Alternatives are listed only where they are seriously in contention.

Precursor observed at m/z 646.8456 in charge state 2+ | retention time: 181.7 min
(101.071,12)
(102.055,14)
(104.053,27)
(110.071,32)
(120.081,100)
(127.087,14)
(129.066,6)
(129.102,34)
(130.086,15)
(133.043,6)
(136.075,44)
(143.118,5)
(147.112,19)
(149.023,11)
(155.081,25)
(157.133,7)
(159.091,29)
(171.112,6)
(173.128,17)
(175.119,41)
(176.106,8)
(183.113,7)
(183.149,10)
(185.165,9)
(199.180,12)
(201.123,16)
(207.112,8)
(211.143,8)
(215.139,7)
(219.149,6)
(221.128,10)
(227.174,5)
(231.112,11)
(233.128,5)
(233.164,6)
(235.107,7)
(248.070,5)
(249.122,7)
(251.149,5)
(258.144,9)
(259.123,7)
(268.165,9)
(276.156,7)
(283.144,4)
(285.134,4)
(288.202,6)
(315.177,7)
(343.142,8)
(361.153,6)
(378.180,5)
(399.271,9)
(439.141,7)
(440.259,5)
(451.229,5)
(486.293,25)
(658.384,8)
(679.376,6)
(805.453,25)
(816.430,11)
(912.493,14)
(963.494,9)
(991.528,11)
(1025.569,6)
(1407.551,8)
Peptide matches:
1. LGMWFQELLR [very strong, 99%]
Matched intensity: 34%; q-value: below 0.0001; From protein: SPARC_Ca_bdg domain-containing protein (A0A3Q0KSU7); Protein positions: 136-145; Species: Schistosoma mansoni
Annotated peaks: imm. F = 120.081, y(1)+ = 175.119, imm. W = 159.091, imm. M = 104.053, y(6)+ = 805.453, imm. E = 102.055, imm. Q = 101.071, y(7)+ = 991.528, y(5)+ = 658.384, b(2)+ = 171.112, y(2)+ = 288.202, a(2)+ = 143.118
Likely interfering peptide: C[+57.0215]SLIAGPYLFHYLLDR/3 at m/z 646.67, with b(2)+ = 248.070, b(3)+ = 361.153, y(5)+ = 679.376, y(6)+ = 816.430, y(7)+ = 963.494

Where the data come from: The sample was taken from Schistosoma mansoni. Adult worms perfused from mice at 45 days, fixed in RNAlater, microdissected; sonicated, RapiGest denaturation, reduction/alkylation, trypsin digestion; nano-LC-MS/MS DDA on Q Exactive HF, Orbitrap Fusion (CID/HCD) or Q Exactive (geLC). Experimental condition: material: male head; time: adult, 45 days after mouse infection; sex: male. The digest was prepared with trypsin.